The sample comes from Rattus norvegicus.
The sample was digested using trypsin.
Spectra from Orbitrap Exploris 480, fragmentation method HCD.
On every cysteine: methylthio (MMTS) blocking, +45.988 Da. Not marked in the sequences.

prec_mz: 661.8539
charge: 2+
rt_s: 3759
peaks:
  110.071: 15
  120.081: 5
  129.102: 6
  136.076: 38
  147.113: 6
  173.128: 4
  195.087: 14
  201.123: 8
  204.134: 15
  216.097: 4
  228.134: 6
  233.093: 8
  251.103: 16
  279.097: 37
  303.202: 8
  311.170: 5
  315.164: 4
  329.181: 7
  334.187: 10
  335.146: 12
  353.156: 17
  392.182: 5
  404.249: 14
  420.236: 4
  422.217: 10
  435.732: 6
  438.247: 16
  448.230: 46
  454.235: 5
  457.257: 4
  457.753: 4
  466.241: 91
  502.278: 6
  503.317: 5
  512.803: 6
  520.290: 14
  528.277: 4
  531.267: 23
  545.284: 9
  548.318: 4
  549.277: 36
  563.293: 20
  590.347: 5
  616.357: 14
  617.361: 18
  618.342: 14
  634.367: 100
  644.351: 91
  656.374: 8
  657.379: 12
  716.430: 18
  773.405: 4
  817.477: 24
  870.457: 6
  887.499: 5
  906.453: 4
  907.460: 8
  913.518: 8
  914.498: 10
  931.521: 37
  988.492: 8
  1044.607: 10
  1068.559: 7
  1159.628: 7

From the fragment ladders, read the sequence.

Precursor m/z 661.8539, charge 2+, neutral mass 1321.693 Da.

The y ladder begins at 19.018 (water plus a proton) and is read from the C-terminus:
y1 147.113: +128.095 = K
y2 204.134: +57.021 = G
y3 303.202: +99.068 = V
y4 404.249: +101.047 = T
y5 503.317: +99.068 = V
y6 617.361: +114.044 = N
y7 716.430: +99.069 = V
y8 817.477: +101.047 = T
y9 931.521: +114.044 = N
y10 1044.607: +113.086 = L/I
y11 1159.628: +115.021 = D
From the last y ion to the intact peptide (MH+): 163.07 = Y

b ladder from the N-terminus, baseline proton = 1.007:
b2 279.097: +278.090 = a gap that fits D + Y, or F + M, or M + M(+15.99) (order open)
b3 392.182: +113.085 = L/I

Answer: the peptide is YDINTVNVTVGK, with calculated mass 1321.688 Da. Note that the steps do not separate L from I.

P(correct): 99%
Identified fragments:
136.076 Y immonium
931.521 y9+
279.097 b2+
817.477 y8+
617.361 y6+
716.430 y7+
251.103 a2+
204.134 y2+
404.249 y4+
1044.607 y10+
914.498 y9-NH3+
303.202 y3+
329.181 int. INT
1159.628 y11+
147.113 y1+
129.102 y1-H2O+
311.170 int. INT-H2O
503.317 y5+
392.182 b3+
457.753 y9-NH3++
315.164 int. NTV
457.257 y9-H2O++